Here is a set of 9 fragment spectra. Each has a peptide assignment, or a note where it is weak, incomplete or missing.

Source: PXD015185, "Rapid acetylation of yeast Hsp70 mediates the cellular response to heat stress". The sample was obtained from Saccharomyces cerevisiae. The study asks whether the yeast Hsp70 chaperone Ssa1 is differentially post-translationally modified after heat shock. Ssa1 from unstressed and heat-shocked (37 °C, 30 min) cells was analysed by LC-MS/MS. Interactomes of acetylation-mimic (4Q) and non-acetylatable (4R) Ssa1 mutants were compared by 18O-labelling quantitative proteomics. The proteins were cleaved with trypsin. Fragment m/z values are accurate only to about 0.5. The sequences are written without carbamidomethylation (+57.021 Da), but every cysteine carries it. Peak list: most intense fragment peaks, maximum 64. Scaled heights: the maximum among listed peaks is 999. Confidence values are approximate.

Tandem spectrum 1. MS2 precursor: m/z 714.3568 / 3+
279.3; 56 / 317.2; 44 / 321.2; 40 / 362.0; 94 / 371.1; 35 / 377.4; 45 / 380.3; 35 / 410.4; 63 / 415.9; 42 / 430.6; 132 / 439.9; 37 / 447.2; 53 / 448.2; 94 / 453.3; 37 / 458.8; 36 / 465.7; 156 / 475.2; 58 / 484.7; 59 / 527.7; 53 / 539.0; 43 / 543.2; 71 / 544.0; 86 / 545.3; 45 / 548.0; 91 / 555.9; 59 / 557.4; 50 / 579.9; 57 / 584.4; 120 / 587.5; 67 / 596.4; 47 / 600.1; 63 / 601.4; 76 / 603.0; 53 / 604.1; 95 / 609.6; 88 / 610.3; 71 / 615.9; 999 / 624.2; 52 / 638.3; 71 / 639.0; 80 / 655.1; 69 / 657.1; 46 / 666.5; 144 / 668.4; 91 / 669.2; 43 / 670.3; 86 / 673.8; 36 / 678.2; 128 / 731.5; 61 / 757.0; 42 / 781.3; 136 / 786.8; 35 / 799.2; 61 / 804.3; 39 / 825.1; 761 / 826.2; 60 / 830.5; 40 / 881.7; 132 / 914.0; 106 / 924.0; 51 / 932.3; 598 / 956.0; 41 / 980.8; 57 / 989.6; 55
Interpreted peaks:
y16-H2O^3+	615.9
y14^2+	825.1
y16^2+	932.3
y11^2+	666.5
y13^2+	781.3
y15^2+	881.7
b3-H2O	362.0
b4-H2O	475.2
y9^2+	545.3
b3	380.3
Assignment: YDTLSTELELVNHFANFK (prob. 0.99)
Modified residues: none
Theoretical neutral mass: 2140.0477 Da
Bonds covered: 6 of 17
Protein: AMP deaminase (AMD1, P15274)

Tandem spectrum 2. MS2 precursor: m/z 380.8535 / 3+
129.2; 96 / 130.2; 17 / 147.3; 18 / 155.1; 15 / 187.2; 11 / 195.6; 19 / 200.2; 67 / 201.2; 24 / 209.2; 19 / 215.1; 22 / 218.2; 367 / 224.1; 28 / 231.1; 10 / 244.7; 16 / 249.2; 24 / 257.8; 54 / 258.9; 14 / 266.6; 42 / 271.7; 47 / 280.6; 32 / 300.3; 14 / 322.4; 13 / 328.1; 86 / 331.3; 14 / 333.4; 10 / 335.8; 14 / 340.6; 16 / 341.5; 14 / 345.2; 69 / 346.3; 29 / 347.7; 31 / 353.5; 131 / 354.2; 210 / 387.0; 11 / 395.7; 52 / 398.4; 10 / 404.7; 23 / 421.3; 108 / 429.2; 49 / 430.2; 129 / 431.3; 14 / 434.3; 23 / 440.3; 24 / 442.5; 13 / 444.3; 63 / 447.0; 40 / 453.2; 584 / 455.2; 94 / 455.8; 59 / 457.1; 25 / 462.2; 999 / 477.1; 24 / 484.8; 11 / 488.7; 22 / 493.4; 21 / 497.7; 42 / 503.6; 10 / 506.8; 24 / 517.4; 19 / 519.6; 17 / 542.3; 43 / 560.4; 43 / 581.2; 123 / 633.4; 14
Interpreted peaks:
b8^2+	462.2
b8-H2O^2+	453.2
y2	218.2
b6^2+	354.2
b4-NH3	430.2
y5	581.2
y1-H2O	129.2
b3-H2O	328.1
y2-H2O	200.2
b4-H2O	429.2
b5	560.4
b9^2+	497.7
b5^2+	280.6
y6^2+	347.7
y4	434.3
b7^2+	404.7
b4-NH3 M+1	431.3
Assignment: HAHTLM(ox)TDAK (prob. 0.99)
Modified residues: oxidation on M6
Theoretical neutral mass: 1139.5393 Da
Bonds covered: 6 of 9
Protein: Transcriptional regulatory protein SIN3 (SIN3, P22579)

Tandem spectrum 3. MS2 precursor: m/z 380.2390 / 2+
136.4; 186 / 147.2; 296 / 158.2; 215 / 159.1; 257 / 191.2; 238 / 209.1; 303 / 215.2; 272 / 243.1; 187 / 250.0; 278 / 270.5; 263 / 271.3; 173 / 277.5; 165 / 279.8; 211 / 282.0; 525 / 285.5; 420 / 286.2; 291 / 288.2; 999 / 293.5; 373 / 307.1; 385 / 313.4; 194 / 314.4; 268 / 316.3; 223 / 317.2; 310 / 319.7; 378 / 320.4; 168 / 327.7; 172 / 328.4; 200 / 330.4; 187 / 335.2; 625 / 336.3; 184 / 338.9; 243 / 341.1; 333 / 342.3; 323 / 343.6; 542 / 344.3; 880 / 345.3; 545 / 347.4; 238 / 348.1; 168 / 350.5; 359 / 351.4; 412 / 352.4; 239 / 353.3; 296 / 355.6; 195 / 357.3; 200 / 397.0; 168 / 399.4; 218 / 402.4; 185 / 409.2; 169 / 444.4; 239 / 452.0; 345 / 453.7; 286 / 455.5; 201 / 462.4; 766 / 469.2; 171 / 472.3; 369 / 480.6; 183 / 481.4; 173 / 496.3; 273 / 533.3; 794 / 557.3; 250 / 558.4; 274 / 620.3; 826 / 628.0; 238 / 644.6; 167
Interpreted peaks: no ion series assigned
Assignment: no peptide assigned

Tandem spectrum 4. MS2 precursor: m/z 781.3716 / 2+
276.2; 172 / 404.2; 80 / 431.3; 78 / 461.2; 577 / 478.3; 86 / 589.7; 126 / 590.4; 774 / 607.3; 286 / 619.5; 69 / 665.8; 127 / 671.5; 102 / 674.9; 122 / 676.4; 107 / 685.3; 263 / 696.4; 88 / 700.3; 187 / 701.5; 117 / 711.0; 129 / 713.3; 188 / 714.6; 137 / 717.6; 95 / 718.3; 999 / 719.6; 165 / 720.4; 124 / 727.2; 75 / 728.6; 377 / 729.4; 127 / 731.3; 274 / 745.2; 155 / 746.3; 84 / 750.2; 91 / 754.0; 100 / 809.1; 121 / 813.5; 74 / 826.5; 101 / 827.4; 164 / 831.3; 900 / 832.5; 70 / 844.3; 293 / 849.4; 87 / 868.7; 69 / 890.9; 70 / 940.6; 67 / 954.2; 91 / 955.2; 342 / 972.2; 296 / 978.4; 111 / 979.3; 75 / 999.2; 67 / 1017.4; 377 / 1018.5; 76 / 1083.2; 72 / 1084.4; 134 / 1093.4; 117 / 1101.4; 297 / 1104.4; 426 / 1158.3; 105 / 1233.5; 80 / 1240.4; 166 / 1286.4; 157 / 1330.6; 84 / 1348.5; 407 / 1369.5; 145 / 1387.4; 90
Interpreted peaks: no ion series assigned
Assignment: no reliable match

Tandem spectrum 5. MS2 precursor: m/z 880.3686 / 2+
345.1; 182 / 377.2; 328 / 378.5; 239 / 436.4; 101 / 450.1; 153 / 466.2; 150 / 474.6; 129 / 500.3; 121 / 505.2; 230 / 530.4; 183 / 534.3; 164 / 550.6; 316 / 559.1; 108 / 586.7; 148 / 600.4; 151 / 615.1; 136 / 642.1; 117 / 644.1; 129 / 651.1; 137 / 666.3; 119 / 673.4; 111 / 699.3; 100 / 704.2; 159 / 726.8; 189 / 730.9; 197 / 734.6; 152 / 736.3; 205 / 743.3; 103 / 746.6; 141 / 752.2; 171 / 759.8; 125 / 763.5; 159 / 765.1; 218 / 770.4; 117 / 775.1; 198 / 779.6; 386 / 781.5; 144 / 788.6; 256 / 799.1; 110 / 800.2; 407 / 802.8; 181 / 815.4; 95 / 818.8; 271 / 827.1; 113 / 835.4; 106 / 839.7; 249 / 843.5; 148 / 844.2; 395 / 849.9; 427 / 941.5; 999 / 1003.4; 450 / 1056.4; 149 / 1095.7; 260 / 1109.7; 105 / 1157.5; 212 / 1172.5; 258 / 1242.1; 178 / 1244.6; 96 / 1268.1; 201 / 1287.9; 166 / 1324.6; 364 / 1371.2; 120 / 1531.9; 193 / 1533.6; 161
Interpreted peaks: no ion series assigned
Assignment: unassigned

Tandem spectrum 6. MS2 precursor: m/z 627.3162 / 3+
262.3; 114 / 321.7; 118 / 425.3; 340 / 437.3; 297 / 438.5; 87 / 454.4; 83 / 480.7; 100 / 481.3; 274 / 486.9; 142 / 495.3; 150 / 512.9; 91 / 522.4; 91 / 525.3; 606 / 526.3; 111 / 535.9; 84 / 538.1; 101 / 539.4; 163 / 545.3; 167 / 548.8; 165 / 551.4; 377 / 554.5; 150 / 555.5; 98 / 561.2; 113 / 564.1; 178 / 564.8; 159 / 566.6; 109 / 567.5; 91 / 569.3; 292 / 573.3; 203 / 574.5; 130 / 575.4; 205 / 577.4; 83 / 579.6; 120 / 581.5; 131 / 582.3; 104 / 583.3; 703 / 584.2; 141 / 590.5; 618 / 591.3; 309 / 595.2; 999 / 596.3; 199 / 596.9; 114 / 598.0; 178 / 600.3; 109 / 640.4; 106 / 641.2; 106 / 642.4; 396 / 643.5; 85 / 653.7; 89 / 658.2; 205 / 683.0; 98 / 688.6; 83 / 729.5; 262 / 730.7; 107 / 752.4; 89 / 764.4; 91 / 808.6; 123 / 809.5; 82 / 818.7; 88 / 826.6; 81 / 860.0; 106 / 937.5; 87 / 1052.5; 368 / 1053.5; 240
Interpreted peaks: no ion series assigned
Assignment: unidentified

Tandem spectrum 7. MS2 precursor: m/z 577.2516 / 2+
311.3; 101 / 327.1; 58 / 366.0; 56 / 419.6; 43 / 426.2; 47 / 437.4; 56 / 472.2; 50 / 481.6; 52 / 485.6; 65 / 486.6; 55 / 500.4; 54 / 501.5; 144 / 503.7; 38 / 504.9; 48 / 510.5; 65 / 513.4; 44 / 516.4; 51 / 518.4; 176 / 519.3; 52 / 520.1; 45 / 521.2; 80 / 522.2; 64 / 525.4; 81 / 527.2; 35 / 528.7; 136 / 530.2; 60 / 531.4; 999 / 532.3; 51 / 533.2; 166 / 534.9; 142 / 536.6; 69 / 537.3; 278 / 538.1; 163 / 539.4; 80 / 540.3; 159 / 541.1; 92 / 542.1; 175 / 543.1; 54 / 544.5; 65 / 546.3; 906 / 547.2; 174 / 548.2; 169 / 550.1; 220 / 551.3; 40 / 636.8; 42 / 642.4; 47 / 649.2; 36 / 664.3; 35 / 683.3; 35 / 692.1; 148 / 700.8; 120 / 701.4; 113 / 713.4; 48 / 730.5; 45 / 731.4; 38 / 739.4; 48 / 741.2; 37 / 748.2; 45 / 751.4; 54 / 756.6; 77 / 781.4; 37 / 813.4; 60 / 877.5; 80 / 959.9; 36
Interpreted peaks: no ion series assigned
Assignment: unassigned

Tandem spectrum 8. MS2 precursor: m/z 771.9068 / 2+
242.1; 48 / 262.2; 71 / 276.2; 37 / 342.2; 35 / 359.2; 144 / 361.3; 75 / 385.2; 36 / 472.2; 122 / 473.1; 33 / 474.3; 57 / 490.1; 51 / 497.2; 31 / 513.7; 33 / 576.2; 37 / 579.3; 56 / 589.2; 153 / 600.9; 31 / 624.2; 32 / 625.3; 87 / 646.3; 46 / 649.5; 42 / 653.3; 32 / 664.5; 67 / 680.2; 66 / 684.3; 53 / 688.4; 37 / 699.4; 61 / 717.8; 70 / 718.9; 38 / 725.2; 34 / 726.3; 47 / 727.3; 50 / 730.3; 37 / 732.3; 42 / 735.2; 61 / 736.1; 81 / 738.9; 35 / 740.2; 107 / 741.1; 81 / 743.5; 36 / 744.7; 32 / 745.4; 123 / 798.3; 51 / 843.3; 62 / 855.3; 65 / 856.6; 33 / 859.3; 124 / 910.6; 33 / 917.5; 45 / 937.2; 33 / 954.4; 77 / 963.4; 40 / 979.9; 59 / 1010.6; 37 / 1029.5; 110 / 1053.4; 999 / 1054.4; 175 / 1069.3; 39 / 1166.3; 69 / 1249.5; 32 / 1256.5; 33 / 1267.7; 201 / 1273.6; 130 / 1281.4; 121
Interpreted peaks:
y4-NH3	472.2
b11	1281.4
y3	361.3
y2	262.2
y5	576.2
b4	385.2
y4-NH3 M+1	473.1
Assignment: ITGLQCFFSKVDK (prob. 0.35)

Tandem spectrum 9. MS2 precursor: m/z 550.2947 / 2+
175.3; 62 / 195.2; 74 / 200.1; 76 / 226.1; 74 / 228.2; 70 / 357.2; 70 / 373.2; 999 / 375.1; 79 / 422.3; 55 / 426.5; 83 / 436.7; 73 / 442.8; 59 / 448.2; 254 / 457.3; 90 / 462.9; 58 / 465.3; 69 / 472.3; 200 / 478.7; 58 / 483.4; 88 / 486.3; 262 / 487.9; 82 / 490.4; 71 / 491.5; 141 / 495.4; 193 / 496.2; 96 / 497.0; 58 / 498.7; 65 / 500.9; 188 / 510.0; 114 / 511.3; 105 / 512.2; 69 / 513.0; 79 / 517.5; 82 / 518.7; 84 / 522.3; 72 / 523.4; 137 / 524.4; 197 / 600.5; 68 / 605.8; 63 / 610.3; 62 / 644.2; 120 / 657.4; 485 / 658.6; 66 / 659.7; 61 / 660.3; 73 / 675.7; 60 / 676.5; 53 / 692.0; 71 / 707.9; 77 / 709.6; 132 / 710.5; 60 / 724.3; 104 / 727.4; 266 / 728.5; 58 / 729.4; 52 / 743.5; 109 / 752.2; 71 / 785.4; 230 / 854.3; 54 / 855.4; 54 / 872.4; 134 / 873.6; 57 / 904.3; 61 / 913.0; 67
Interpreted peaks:
y3	373.2
y6	657.4
b7	727.4
y8-H2O^2+	448.2
y7	785.4
y4	472.3
y9^2+	500.9
y8^2+	457.3
y6 M+1	658.6
b6-H2O	610.3
b7 M+1	728.5
Assignment: VSQQGQVPTR (prob. 0.95)
Modified residues: none
Theoretical neutral mass: 1098.5782 Da
Bonds covered: 6 of 9
Protein: HMG2-induced ER-remodeling protein 1 (HER1, Q12276)